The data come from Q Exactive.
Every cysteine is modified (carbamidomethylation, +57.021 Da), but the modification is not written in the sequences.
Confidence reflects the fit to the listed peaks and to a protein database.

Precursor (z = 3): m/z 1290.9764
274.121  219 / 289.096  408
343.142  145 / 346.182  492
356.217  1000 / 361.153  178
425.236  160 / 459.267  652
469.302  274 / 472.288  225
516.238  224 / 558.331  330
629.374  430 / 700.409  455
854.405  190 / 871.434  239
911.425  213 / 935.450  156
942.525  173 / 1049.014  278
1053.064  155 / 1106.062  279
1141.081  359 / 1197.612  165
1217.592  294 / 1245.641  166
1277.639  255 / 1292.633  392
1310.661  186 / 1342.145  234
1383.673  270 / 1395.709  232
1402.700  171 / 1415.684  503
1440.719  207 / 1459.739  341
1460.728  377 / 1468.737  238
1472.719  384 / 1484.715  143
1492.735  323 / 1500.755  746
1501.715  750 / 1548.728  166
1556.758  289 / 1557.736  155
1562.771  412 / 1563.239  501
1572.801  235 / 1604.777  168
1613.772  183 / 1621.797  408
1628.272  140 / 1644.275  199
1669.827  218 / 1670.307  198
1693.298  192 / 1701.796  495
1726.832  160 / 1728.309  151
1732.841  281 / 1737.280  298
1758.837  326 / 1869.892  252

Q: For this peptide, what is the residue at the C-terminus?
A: That is arginine (R).

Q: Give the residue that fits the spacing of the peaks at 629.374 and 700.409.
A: The peaks are 71.035 apart, matching alanine (A) with residue mass 71.037.

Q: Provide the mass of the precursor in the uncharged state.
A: Neutral mass: 3869.907 Da; formula: (m/z − 1.00728) × 3.

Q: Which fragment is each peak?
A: 346.182 y3 | 459.267 y4 | 558.331 y5 | 629.374 y6 | 700.409 y7 | 942.525 y9 | 1217.592 y11 | 1402.700 y13 | 1459.739 y14 | 1572.801 y15 | 1732.841 y16 | 1869.892 y17 | 935.450 y17^2 | 1049.014 y19^2 | 1141.081 y21^2 | 1197.612 y22^2 | 1277.639 y23^2 | 1342.145 y24^2 | 1415.684 y25^2 | 1500.755 y27^2 | 1701.796 y30^2 | 356.217 b3 | 469.302 b4 | 871.434 b7 | 1621.797 b28^2 | 1395.709 y14-64 | 1245.641 y23-64^2 | 1383.673 y25-64^2 | 1468.737 y27-64^2 | 1669.827 y30-64^2 | 1693.298 y30-17^2 | 854.405 b7-17 | 911.425 b8-17 | 274.121 LC internal | 1460.728 y14 13C | 1670.307 y30-64^2 13C

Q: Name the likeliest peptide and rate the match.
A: LLELCNQGLFECLALNLHCLGGQQM(ox)ELAAVINGR - 99%

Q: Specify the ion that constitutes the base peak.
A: m/z: 356.217 | Ion: b3 | Description: the first 3 residues (LLE), charge 1+

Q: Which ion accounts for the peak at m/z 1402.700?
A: m/z 1402.700 is identified as y13, representing the last 13 residues (GQQMELAAVINGR), charge 1+.

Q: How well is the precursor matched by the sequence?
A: m/z calculated: 1290.9756. Resulting error: +0.6 ppm.

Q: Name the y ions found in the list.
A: y3, y4, y5, y6, y7, y9, y11, y13, y14, y15, y16, y17, y19, y21, y22, y23, y24, y25, y27 and y30.